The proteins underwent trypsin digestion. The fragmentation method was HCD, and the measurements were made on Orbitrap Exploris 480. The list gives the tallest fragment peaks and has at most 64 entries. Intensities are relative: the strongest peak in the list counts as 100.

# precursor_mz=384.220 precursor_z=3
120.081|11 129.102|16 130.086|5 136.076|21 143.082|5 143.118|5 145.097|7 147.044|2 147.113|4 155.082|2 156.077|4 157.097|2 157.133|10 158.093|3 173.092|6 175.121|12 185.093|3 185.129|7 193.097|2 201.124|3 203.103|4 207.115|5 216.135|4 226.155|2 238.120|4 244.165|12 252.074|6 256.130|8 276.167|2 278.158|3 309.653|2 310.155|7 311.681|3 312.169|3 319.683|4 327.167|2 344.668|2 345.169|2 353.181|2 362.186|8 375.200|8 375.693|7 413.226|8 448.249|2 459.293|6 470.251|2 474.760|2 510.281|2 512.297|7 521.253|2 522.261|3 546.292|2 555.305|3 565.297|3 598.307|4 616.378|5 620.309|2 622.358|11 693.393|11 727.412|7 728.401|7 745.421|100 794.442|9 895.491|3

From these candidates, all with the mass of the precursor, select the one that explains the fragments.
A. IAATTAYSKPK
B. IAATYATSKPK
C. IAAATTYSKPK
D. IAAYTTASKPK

A, that is, IAATTAYSKPK. Matched b and y ions: 10 for A, 7 for B, 8 for C and 6 for D.

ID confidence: 99%
Assignments:
* 136.076 = Imm-Y
* 129.102 = y1-H2O
* 244.165 = y2
* 693.393 = y6
* 622.358 = y5
* 157.133 = a2
* 794.442 = y7
* 185.129 = b2
* 459.293 = y4
* 130.086 = y1-NH3
* 147.113 = y1
* 311.681 = y5++
* 895.491 = y8
* 474.760 = y9-H2O++
* 510.281 = y10-H2O++
* 226.155 = y2-H2O
* 448.249 = y8++